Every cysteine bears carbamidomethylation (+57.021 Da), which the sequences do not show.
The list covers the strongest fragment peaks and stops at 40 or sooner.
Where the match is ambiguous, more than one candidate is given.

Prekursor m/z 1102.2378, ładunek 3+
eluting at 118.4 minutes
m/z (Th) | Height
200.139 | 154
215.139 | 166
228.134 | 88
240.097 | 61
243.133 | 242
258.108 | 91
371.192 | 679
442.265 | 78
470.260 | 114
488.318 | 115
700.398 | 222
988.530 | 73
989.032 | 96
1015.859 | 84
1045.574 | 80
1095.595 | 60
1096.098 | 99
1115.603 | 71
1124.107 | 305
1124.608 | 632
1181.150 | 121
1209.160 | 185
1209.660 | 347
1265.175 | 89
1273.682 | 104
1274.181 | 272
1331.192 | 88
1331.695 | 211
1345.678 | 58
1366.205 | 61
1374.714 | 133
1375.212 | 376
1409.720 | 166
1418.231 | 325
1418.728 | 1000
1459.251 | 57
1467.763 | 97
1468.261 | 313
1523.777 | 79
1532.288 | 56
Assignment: LEQVSSDEGIGTLAENLLEALREHPDVNKK [90%]
Calculated monoisotopic mass: 3303.6947 Da; Error: -0.9 ppm; Intensity explained: 94%; Bond coverage: 12 of 29; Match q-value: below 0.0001
Explained peaks: internal QV-CO 200.139; a2 215.139; internal QV 228.134; internal EQ-H2O 240.097; b2 243.133; internal EQ 258.108; b3 371.192; a4 442.265; b4 470.260; y4 488.318; y6 700.398; y17++ 988.530; y17++ isotope 989.032; y19++ 1095.595; y19++ isotope 1096.098; y20-NH3++ 1115.603; y20++ 1124.107; y20++ isotope 1124.608; y22++ 1209.160; y22++ isotope 1209.660; y23-NH3++ 1265.175; y23++ 1273.682; y23++ isotope 1274.181; y24++ 1331.192; y24++ isotope 1331.695; y25-NH3++ 1366.205; y25++ 1374.714; y25++ isotope 1375.212; y26-NH3++ 1409.720; y26++ 1418.231; y12-NH3 1418.728; y27-NH3++ 1459.251; y27++ 1467.763; y27++ isotope 1468.261

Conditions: The peptides result from digestion with trypsin. Spectra from Orbitrap Exploris 480, fragmentation method HCD.